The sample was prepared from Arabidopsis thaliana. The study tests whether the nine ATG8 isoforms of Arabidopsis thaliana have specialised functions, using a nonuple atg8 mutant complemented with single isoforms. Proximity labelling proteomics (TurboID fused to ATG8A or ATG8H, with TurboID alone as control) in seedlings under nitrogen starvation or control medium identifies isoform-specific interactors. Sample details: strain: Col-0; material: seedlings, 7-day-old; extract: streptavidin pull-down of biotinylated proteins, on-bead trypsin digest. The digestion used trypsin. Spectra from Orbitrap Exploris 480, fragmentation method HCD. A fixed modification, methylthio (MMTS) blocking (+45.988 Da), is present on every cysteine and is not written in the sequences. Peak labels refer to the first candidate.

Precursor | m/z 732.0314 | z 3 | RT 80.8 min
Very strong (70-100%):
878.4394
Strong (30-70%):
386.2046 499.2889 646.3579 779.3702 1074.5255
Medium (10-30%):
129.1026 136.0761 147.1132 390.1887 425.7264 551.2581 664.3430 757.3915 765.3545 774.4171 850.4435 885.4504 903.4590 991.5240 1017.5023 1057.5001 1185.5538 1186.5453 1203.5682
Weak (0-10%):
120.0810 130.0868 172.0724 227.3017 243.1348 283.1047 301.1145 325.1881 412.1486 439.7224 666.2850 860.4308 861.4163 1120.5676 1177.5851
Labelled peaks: 147.1132 y1 | 386.2046 y4 | 499.2889 y5 | 646.3579 y6 | 774.4171 y7 | 903.4590 y8 | 1017.5023 y9 | 1074.5255 y10 | 1203.5682 y11 | 551.2581 b5 | 664.3430 b6 | 779.3702 b7 | 390.1887 b7++ | 878.4394 b8 | 439.7224 b8++ | 991.5240 b9 | 1120.5676 b10 | 1177.5851 b11 | 129.1026 y1-H2O | 130.0868 y1-NH3 | 757.3915 y7-NH3 | 885.4504 y8-H2O | 1057.5001 y10-NH3 | 1185.5538 y11-H2O | 1186.5453 y11-NH3 | 860.4308 b8-H2O | 861.4163 b8-NH3 | 850.4435 a8 | 172.0724 internal GN | 243.1348 internal LE | 283.1047 internal EGN-H2O | 301.1145 internal EGN | 120.0810 imm(F)
Plausible peptides:
* LGEHNIDVLEGNEQFIN(-nh3)AAK [70%]